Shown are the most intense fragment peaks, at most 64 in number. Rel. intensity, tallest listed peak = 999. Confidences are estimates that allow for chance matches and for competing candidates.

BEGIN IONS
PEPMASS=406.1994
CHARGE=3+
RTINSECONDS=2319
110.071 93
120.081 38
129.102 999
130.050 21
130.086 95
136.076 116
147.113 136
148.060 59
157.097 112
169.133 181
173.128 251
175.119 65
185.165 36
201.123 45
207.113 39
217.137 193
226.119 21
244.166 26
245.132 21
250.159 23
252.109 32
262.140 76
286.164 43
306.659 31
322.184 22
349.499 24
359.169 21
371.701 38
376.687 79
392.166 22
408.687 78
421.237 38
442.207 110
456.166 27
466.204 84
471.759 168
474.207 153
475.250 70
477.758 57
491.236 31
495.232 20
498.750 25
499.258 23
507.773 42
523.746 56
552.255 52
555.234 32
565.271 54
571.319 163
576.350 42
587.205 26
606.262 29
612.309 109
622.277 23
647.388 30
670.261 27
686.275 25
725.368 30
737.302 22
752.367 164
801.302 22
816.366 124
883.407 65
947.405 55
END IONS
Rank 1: GVIMGM[+15.9949]HNVDK [confident, 99%]
Chemical formula: C50H85N15O16S2
Error: +1.9 ppm
Explained intensity: 58%
Bond coverage: 7 of 10
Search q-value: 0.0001
Protein match: Isocitrate dehydrogenase [NADP] (GQ588_09790, A0A857DJC6)
Order taken from the database: G1-V2, G5-M6, N8-V9
Identified fragments:
a2: 129.102
internal IM-28: 217.137
y7-64: 752.367
y8(2+): 474.207
y1: 147.113
y7: 816.366
b2: 157.097
y8-64(2+): 442.207
y5: 612.309
y1-17: 130.086
immonium H: 110.071
internal HNVD: 466.204
y7-64(2+): 376.687
y7(2+): 408.687
y2: 262.140
y4: 475.250
y8-64: 883.407
y8: 947.405
internal HN: 252.109
y5(2+): 306.659
internal GM[+15.9949]HN: 456.166
internal IM: 245.132

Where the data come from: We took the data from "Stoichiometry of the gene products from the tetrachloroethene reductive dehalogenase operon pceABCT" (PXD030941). The material is from Dehalobacter restrictus. Sonication lysis, ultracentrifugation into soluble and membrane fractions, RapiGest, reduction/alkylation, Trypsin/LysC digestion, C18 stage tip; nanoLC C18 150 min gradient on Orbitrap Exploris 480, DDA top10 HCD. Digestion of the proteins employed trypsin. Spectra were recorded on Orbitrap Exploris 480 using HCD fragmentation.